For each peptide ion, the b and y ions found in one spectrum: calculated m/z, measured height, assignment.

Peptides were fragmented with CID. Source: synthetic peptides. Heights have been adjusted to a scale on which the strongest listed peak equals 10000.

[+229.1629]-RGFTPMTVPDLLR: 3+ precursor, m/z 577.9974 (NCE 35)
    175.12,"400" = y1
    288.20,"100" = y2
    307.19,"800" = y5^2+
    346.21,"500" = b4^2+
    386.27,"400" = b1
    394.73,"200" = b5^2+
    401.29,"4600" = y3
    407.25,"1500" = y7^2+
    443.29,"200" = b2
    460.25,"1300" = b6^2+
    510.78,"6099" = b7^2+
    516.31,"500" = y4
    521.29,"500" = y9^2+
    560.31,"5200" = b8^2+
    571.82,"1700" = y10^2+
    590.36,"100" = b3
    608.84,"200" = b9^2+
    613.37,"5098" = y5
    645.35,"400" = y11^2+
    666.35,"10000" = b10^2+
    673.86,"300" = y12^2+
    691.41,"300" = b4
    712.44,"700" = y6
    722.89,"2000" = b11^2+
    779.44,"1100" = b12^2+
    788.46,"800" = b5
    813.48,"1400" = y7
    919.50,"400" = b6
    944.52,"200" = y8
    1020.55,"400" = b7
    1041.58,"300" = y9
    1119.62,"400" = b8

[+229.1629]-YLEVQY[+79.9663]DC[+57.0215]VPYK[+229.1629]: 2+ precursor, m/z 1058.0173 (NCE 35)
    376.28,"1400" = y1
    393.23,"800" = b1
    505.76,"100" = y6^2+
    506.32,"1200" = b2
    539.34,"400" = y2
    635.36,"3401" = b3
    636.39,"10000" = y3
    734.43,"2000" = b4
    735.46,"1300" = y4
    861.90,"100" = y11^2+
    862.49,"1400" = b5
    895.49,"3301" = y5
    1010.52,"1100" = y6
    1105.52,"600" = b6
    1220.54,"3701" = b7
    1253.55,"800" = y7
    1380.57,"1100" = b8
    1381.61,"900" = y8
    1479.64,"5400" = b9
    1480.67,"3999" = y9
    1576.70,"100" = b10
    1609.72,"300" = y10
    1722.80,"600" = y11
    1739.76,"700" = b11

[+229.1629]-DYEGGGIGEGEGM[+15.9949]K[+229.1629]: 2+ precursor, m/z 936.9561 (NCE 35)
    345.20,"3201" = b1
    376.28,"1899" = y1
    508.26,"2300" = b2
    523.31,"200" = y2
    580.33,"2900" = y3
    637.30,"10000" = b3
    694.32,"2000" = b4
    709.38,"300" = y4
    751.35,"2300" = b5
    766.40,"5000" = y5
    808.37,"4600" = b6
    921.45,"2500" = b7
    952.46,"4199" = y7
    978.47,"2300" = b8
    1065.54,"800" = y8
    1107.52,"9600" = b9
    1122.57,"1100" = y9
    1164.54,"1300" = b10
    1179.59,"1000" = y10
    1236.61,"4500" = y11
    1293.58,"7300" = b11
    1350.60,"1100" = b12
    1365.65,"900" = y12
    1497.64,"800" = b13
    1528.72,"2100" = y13

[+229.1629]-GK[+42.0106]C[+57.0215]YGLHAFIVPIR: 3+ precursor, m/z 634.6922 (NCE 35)
    385.26,"1200" = y3
    419.21,"500" = b5^2+
    457.30,"300" = b2
    476.79,"2700" = y8^2+
    484.32,"1600" = y4
    544.28,"10000" = b7^2+
    561.84,"200" = y10^2+
    579.80,"6499" = b8^2+
    597.41,"2500" = y5
    617.33,"300" = b3
    653.33,"3401" = b9^2+
    709.88,"2800" = b10^2+
    744.48,"6802" = y6
    759.41,"2300" = b11^2+
    780.39,"200" = b4
    815.51,"5601" = y7
    837.41,"1801" = b5
    864.48,"600" = b13^2+
    950.50,"5298" = b6
    952.57,"1700" = y8